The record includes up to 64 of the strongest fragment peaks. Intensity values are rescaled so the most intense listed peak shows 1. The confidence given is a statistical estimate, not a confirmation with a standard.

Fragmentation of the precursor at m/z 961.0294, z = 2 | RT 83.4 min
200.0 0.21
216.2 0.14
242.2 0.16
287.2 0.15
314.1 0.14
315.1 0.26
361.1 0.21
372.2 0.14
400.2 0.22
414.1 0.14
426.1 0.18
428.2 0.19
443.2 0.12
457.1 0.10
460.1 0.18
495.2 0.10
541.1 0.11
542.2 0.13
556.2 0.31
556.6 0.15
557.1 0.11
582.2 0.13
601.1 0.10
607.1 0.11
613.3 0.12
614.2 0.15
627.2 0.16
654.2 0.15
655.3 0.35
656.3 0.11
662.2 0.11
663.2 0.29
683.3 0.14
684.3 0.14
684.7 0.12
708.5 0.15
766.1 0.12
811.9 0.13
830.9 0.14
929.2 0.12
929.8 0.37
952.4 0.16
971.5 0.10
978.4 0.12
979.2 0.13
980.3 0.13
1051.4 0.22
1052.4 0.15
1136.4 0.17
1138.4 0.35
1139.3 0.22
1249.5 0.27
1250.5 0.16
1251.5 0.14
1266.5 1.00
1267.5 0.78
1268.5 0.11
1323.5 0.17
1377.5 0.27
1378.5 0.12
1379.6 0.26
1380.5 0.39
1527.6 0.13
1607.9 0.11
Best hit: SGAVLQVPTQQQAQAVAPK
Match probability: 0.90
Modified residues: none
Theoretical neutral mass: 1920.0429 Da
Error: +0.7 ppm
Share of listed intensity explained: 33%
Bond coverage: 7 of 18
From protein: Pilus assembly protein FimV (fimV, Q0K8H2)
Location: 278-296
Order not shown by the fragments: S1-A3, V4-L5, P8-Q12, Q14-A15, V16-K19
Fragment ions: 414.1 y4; 613.3 y6 +QA; 684.3 y7 +A; 1266.5 y12; 683.3 y13²⁺ +V; 216.2 b3 +SGA; 428.2 b5 +VL; 556.2 b6 +Q; 655.3 b7 +V; 287.2 a4; 400.2 a5; 315.1 b4 or y3; 656.3 b7 M+1; 1267.5 y12 M+1

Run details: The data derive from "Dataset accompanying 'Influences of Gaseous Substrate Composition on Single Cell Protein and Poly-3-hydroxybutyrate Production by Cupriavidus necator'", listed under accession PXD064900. The sample is from Cupriavidus necator H16. Proteolytic enzyme: trypsin. Recorded on Orbitrap Fusion Lumos. Expect fragment mass errors of up to 0.5 m/z.